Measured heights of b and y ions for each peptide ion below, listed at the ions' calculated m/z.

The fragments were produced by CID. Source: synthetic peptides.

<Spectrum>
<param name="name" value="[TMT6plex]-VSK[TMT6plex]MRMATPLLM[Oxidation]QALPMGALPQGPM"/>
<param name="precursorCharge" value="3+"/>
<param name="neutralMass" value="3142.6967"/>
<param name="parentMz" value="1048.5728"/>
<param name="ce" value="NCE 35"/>
<peak_mz>529.244 642.328 682.401 787.470 844.012 917.529 981.559 998.480 1017.077 1073.619 1111.564 1187.666 1216.177 1251.695 1308.237 1310.660 1363.795 1420.793 1449.304 1834.052</peak_mz>
<RelativeIntensity>15 2 2 3 4 24 5 21 41 42 2 7 3 20 100 2 1 8 9 2</RelativeIntensity>
<assignment>"y_5" "y_6" "b_8²⁺" "b_10²⁺" "b_11²⁺" "b_12²⁺" "b_13²⁺" "y_10" "b_14²⁺" "b_15²⁺" "y_11" "b_17²⁺" "b_18²⁺" "b_19²⁺" "b_20²⁺" "y_13" "b_8" "b_22²⁺" "b_23²⁺" "b_12"</assignment>
</Spectrum>

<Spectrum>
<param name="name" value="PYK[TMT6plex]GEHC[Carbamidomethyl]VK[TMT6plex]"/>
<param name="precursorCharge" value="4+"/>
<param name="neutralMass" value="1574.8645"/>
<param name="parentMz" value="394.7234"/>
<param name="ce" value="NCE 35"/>
<peak_mz>261.123 309.694 314.506 318.191 320.171 338.205 367.850 376.276 386.720 400.873 402.726 439.257 451.242 471.256 475.344 479.753 493.611 551.271 635.375</peak_mz>
<RelativeIntensity>6 14 5 12 3 2 24 38 9 4 2 100 20 24 11 19 81 12 3</RelativeIntensity>
<assignment>"b_2" "b_3²⁺" "b_6³⁺" "y_3²⁺" "y_6³⁺" "b_4²⁺" "b_7³⁺" "y_1" "y_4²⁺" "b_8³⁺" "b_5²⁺" "y_7³⁺" "y_5²⁺" "b_6²⁺" "y_2" "y_6²⁺" "y_8³⁺" "b_7²⁺" "y_3"</assignment>
</Spectrum>

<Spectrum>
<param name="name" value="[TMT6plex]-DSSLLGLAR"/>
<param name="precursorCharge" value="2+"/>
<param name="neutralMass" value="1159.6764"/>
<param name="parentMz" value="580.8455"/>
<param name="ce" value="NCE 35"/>
<peak_mz>175.119 246.156 345.197 359.240 416.262 432.229 519.261 529.346 632.345 642.430 729.462 745.429 802.451 816.494 915.535 986.572</peak_mz>
<RelativeIntensity>16 4 55 4 16 9 22 12 54 14 14 52 100 84 63 51</RelativeIntensity>
<assignment>"y_1" "y_2" "b_1" "y_3" "y_4" "b_2" "b_3" "y_5" "b_4" "y_6" "y_7" "b_5" "b_6" "y_8" "b_7" "b_8"</assignment>
</Spectrum>

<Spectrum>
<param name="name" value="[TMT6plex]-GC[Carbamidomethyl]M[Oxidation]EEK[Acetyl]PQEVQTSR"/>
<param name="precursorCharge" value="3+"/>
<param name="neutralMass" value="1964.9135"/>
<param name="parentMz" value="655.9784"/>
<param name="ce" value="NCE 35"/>
<peak_mz>246.132 262.151 360.188 363.199 424.217 447.222 472.743 491.257 511.728 557.796 560.254 590.326 594.258 622.318 624.284 686.839 688.805 719.368 723.300 738.339 760.357 802.368 840.372 847.427 852.343 896.408 944.480 1022.448 1114.585</peak_mz>
<RelativeIntensity>1 3 1 9 2 5 100 23 84 30 7 24 13 11 84 2 30 17 9 18 2 9 2 7 23 9 100 75 4</RelativeIntensity>
<assignment>"y_4²⁺" "y_2" "y_6²⁺" "y_3" "y_7²⁺" "b_2" "y_8²⁺" "y_4" "b_6²⁺" "y_9²⁺" "b_7²⁺" "y_5" "b_3" "y_10²⁺" "b_8²⁺" "y_11²⁺" "b_9²⁺" "y_6" "b_4" "b_10²⁺" "y_12²⁺" "b_11²⁺" "y_13²⁺" "y_7" "b_5" "b_13²⁺" "y_8" "b_6" "y_9"</assignment>
</Spectrum>

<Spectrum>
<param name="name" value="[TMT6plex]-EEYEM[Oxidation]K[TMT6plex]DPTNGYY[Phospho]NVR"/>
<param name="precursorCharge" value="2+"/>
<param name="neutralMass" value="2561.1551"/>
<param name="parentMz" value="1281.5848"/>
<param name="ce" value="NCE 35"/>
<peak_mz>488.255 631.260 651.319 780.361 851.345 927.397 965.388 966.458 1037.961 1066.435 1102.482 1144.995 1163.488 1194.529 1399.682 1597.782 1635.773 1711.825 1782.808</peak_mz>
<RelativeIntensity>3 1 2 7 14 2 4 2 3 15 1 16 100 3 97 2 1 5 3</RelativeIntensity>
<assignment>"b_2" "y_4" "b_3" "b_4" "y_6" "b_5" "y_7" "b_12²⁺" "y_14²⁺" "y_8" "y_15²⁺" "b_14²⁺" "y_9" "b_15²⁺" "b_7" "b_9" "y_11" "b_10" "y_12"</assignment>
</Spectrum>

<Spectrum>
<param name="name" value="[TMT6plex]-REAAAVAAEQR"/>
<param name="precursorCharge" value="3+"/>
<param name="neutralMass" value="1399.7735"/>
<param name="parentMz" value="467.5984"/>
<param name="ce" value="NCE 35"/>
<peak_mz>175.119 193.639 252.132 258.161 287.651 293.679 303.178 329.198 364.716 386.271 414.250 432.220 449.769 485.288 503.257 549.809 574.294 586.351 613.838 657.388 673.363 728.425 744.400 815.437 827.494 886.474 898.531 969.568 1098.610</peak_mz>
<RelativeIntensity>5 3 2 6 2 5 62 7 23 1 31 5 44 59 19 100 35 1 13 3 9 11 5 2 7 3 4 3 1</RelativeIntensity>
<assignment>"y_1" "b_1²⁺" "y_4²⁺" "b_2²⁺" "y_5²⁺" "b_3²⁺" "y_2" "b_4²⁺" "b_5²⁺" "b_1" "b_6²⁺" "y_3" "b_7²⁺" "b_8²⁺" "y_4" "b_9²⁺" "y_5" "b_3" "b_10²⁺" "b_4" "y_6" "b_5" "y_7" "y_8" "b_6" "y_9" "b_7" "b_8" "b_9"</assignment>
</Spectrum>

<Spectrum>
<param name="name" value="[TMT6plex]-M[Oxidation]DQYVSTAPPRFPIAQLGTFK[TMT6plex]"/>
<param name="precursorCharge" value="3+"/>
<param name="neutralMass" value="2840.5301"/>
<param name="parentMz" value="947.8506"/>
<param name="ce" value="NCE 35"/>
<peak_mz>376.276 377.206 492.233 523.344 602.369 620.291 624.392 681.413 746.377 753.953 783.354 794.497 802.480 819.911 851.006 868.437 882.423 886.525 922.556 924.979 937.049 960.498 969.455 980.565 993.593 1024.527 1030.099 1070.503 1081.069 1106.677 1109.580 1111.630 1141.540 1160.104 1175.660 1203.730 1233.173 1233.638 1335.645 1350.798 1701.005</peak_mz>
<RelativeIntensity>9 2 13 5 2 3 6 14 8 3 7 11 4 7 51 3 9 21 7 3 2 6 3 22 8 9 16 3 6 4 2 21 13 4 100 16 14 17 6 7 3</RelativeIntensity>
<assignment>"y_1" "b_1" "b_2" "y_2" "y_9²⁺" "b_3" "y_3" "y_4" "b_11²⁺" "y_11²⁺" "b_4" "y_5" "y_12²⁺" "b_12²⁺" "y_13²⁺" "b_13²⁺" "b_5" "y_14²⁺" "y_6" "b_14²⁺" "y_15²⁺" "b_15²⁺" "b_6" "y_16²⁺" "y_7" "b_16²⁺" "y_17²⁺" "b_7" "b_17²⁺" "y_8" "b_18²⁺" "y_18²⁺" "b_8" "b_19²⁺" "y_19²⁺" "y_9" "y_20²⁺" "b_20²⁺" "b_10" "y_10" "y_13"</assignment>
</Spectrum>

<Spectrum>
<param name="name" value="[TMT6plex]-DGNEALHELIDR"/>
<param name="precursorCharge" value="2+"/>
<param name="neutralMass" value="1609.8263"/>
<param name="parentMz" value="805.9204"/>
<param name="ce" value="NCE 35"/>
<peak_mz>290.146 345.197 402.219 403.230 483.746 516.314 548.267 604.809 633.826 645.357 661.351 716.341 718.865 782.416 829.425 895.500 966.537 1095.579 1208.611 1209.622 1266.644 1321.695 1436.722</peak_mz>
<RelativeIntensity>2 29 5 2 14 62 86 64 7 64 17 45 21 43 52 17 83 48 12 12 52 10 100</RelativeIntensity>
<assignment>"y_2" "b_1" "b_2" "y_3" "b_7²⁺" "y_4" "b_8²⁺" "b_9²⁺" "y_11²⁺" "y_5" "b_10²⁺" "b_5" "b_11²⁺" "y_6" "b_6" "y_7" "y_8" "y_9" "b_9" "y_10" "y_11" "b_10" "b_11"</assignment>
</Spectrum>